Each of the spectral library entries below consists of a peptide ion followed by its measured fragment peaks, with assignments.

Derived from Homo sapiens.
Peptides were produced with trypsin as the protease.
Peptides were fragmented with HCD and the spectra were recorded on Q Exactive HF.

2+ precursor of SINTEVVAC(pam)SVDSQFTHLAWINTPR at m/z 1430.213
216.098[1114] "int NT"
272.172[2711] "y2"
373.220[1401] "y3"
416.214[1299] "b4"
444.209[1493] "int NTEV"
487.262[4212] "y4"
501.339[1369]
509.236[1005]
514.288[1009]
515.294[1033]
527.246[3731] "b5-H2O"
543.277[1173]
545.257[2585] "b5"
600.335[3904]
601.407[1305]
626.315[3734] "b6-H2O"
627.285[1031]
644.325[2717] "b6"
725.383[1854] "b7-H2O"
743.394[1470] "b7"
786.425[6691] "y6"
796.421[1398] "b8-H2O"
803.468[1289]
814.432[1420] "b8"
857.462[7932] "y7"
911.495[1193]
929.502[1722]
970.548[4054] "y8"
1023.493[1308] "y17 2+"
1057.555[1396]
1058.571[1572]
1059.011[2163] "y18 2+"
1107.606[3952] "y9"
1108.581[2857]
1109.045[1959]
1153.635[1523]
1158.087[1407] "y20 2+"
1170.644[2054]
1171.648[3246]
1208.653[3416] "y10"
1284.736[1575]
1330.155[947] "y23 2+"
1355.722[3422] "y11"
1408.696[951]
1412.798[2181]
1421.204[1735] "precursor-H2O 2+"
1421.698[4683] "precursor-NH3 2+"
1483.784[1441] "y12"
1570.816[7734] "y13"
1685.844[5972] "y14"
1784.917[2885] "y15"
1871.948[7076] "y16"
1872.928[5402]
1873.896[1480]
1889.884[1688] "b17"
1890.855[1343]
2002.962[2901] "b18"
2045.985[7938] "y17"
2073.993[2960] "b19"
2117.025[10000] "y18"
2216.094[5535] "y19"
2260.079[1501] "b20"
2315.169[1588] "y20"
2373.164[1383] "b21"
Estimated confidence: strong

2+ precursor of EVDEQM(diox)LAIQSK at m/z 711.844
101.071[1395] "immonium Q"
102.055[1058] "a1"
110.072[1221]
115.087[1171]
120.081[3721]
129.102[2915] "y1-H2O"
130.086[929] "y1-NH3"
136.076[1886]
139.051[585]
147.113[2148] "y1"
156.077[940]
157.134[3899]
175.119[940]
183.113[1866]
184.072[756]
185.129[2328]
198.124[947]
201.124[4536] "a2"
211.108[1030] "b2-H2O"
217.082[637]
218.151[1106]
226.119[4854]
229.118[754] "b2"
234.145[2153] "y2"
245.077[1436]
314.113[731]
326.137[1188] "b3-H2O"
327.136[619]
331.139[638]
344.195[1022] "y3-H2O"
345.177[1503] "y3-NH3"
362.204[2184] "y3"
373.679[2375]
389.184[1959]
462.200[712]
475.288[2004] "y4"
476.199[1198]
521.240[1852]
529.210[1023]
536.165[696] "int DEQM(diox)"
543.207[872]
546.327[2274] "y5"
600.247[569]
632.271[671]
649.296[792]
659.416[1256] "y6"
667.274[908]
720.289[823]
746.359[10000]
768.319[3726]
822.442[2211] "y7"
865.402[597]
893.425[1791]
933.491[1085]
950.500[1335] "y8"
951.367[1166]
979.498[584]
1076.483[863]
1079.546[959] "y9"
1098.454[718]
1177.540[780] "y10-NH3"
1194.569[2739] "y10"
1292.558[655]
1455.628[638]
Estimated confidence: strong

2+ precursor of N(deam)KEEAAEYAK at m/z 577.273
84.081[1255] "immonium K-NH3"
86.097[175]
101.109[147] "immonium K"
110.072[191]
112.087[123]
129.102[3171] "y1-H2O"
130.086[532] "y1-NH3"
136.076[342] "immonium Y"
147.113[1200] "y1"
175.120[334]
184.108[134]
190.053[1421]
198.125[162]
200.140[172] "y2-H2O"
205.457[323]
209.092[660]
218.150[1592] "y2"
225.124[133]
226.119[1063] "b2-H2O"
227.102[162] "b2-NH3"
240.135[220]
242.150[246]
243.146[141]
244.130[327] "b2"
255.147[291]
268.130[180]
272.124[162] "int EAA"
286.138[128]
289.122[2160]
289.187[1219]
296.160[844]
303.389[169]
354.180[128]
355.070[275]
355.163[271] "b3-H2O"
360.159[3063]
364.151[146] "int AEY"
367.198[284]
373.173[364] "b3"
381.214[567] "y3"
388.254[1080]
389.205[129]
431.195[522]
486.284[437]
502.224[125]
503.769[325]
510.260[210] "y4"
511.256[168]
512.773[647]
513.305[10000]
519.761[356] "y9 2+"
524.753[285]
550.748[121]
559.299[489]
562.278[227]
568.271[433] "precursor-H2O 2+"
581.295[292] "y5"
652.333[660] "y6"
773.335[143] "b7"
781.377[1072] "y7"
782.370[349]
861.425[150]
892.405[303] "y8-H2O"
910.417[1688] "y8"
Estimated confidence: very strong